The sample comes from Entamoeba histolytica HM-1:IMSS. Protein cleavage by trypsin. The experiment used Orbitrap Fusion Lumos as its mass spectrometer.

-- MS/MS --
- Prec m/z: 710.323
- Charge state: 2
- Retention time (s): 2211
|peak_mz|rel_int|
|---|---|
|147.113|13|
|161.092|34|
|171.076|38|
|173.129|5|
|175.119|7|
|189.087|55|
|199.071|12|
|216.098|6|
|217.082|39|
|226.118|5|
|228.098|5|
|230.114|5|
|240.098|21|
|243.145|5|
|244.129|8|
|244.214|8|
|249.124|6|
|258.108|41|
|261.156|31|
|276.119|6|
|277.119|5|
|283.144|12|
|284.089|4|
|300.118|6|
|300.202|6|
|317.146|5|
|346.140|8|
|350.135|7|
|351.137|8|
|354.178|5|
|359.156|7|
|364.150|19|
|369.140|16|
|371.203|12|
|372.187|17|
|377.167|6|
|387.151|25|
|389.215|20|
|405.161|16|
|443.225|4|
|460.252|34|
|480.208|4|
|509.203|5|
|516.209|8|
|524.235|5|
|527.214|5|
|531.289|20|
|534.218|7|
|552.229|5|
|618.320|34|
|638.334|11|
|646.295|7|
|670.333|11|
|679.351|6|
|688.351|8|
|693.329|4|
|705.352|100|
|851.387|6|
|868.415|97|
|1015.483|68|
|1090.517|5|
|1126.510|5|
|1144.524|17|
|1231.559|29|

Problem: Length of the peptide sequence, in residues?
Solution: 13 amino acid residues.

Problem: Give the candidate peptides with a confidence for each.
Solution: {"STSEFYSSAAQNK": "99%"}

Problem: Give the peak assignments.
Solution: 147.113 (y1+), 161.092 (a2+), 171.076 (b2-H2O+), 189.087 (b2+), 199.071 (int(SE-H2O)), 217.082 (int(SE)), 230.114 (int(SAA)), 243.145 (y2-H2O+), 244.129 (y2-NH3+), 249.124 (int(EF-CO)), 258.108 (b3-H2O+), 261.156 (y2+), 276.119 (b3+), 277.119 (int(EF)), 317.146 (int(SSAA)), 346.140 (int(SEF-H2O)), 364.150 (int(SEF)), 371.203 (y3-H2O+), 372.187 (y3-NH3+), 377.167 (a4+), 387.151 (b4-H2O+), 389.215 (y3+), 405.161 (b4+), 443.225 (y4-NH3+), 460.252 (y4+), 524.235 (a5+), 527.214 (int(SEFY)), 531.289 (y5+), 534.218 (b5-H2O+), 552.229 (b5+), 618.320 (y6+), 705.352 (y7+), 851.387 (y8-NH3+), 868.415 (y8+), 1015.483 (y9+), 1126.510 (y10-H2O+), 1144.524 (y10+), 1231.559 (y11+)

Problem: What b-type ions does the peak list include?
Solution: b2, b3, b4 and b5.

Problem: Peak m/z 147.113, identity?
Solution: At m/z 147.113 the ion is y1+, which denotes the last residue (K), charge 1+.

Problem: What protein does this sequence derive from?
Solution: Cullin, putative (EHI_148160, C4LSY6), residues 197 to 209.